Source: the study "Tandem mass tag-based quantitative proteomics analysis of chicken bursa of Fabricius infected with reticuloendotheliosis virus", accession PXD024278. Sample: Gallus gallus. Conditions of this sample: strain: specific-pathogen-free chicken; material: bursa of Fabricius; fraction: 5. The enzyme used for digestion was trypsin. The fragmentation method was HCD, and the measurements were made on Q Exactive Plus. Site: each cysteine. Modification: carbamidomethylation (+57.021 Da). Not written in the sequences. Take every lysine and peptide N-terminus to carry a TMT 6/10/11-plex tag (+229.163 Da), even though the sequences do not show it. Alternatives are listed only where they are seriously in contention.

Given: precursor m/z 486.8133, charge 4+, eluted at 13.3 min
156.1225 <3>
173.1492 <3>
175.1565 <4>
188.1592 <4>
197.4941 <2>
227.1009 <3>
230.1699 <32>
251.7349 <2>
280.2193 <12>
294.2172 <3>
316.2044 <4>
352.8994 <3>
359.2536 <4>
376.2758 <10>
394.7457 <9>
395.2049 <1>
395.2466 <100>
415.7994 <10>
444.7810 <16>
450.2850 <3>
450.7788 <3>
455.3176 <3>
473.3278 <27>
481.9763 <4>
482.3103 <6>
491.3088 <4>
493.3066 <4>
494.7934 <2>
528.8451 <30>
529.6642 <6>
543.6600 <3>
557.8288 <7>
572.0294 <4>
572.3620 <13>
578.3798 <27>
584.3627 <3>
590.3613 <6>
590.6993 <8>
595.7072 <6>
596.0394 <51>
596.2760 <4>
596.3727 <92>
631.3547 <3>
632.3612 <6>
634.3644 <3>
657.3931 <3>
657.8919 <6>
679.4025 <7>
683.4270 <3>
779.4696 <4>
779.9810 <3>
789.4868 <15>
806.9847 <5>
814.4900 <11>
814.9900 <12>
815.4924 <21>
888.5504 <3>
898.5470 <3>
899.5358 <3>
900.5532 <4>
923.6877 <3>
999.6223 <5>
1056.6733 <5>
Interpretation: KSDVPEKPK - secure
Modified residues: only the fixed ones
Formula: C77[13C]16H158N16[15N]4O23
Error: +0.7 ppm
Matched intensity: 49%
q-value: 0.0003
Protein: Nucleolar transcription factor 1 (UBTF, A0A8V1A889)
Observed mass: 1943.224 Da
Identified fragments:
mz,ion
227.10,PE internal
230.17,whole tag
294.22,b1 2+
352.90,y5 3+
359.25,y1-NH3
376.28,y1
395.25,b3 2+
415.80,y3 2+
444.78,b4 2+
455.32,y2-H2O
473.33,y2
482.31,precursor-H2O 4+
491.31,b7 3+
493.31,b5 2+
528.85,y5 2+
557.83,b6 2+
578.38,y6 2+
584.36,PEK internal
679.40,y8 2+
683.43,VPEK internal
789.49,b3
888.55,b4
1056.67,y5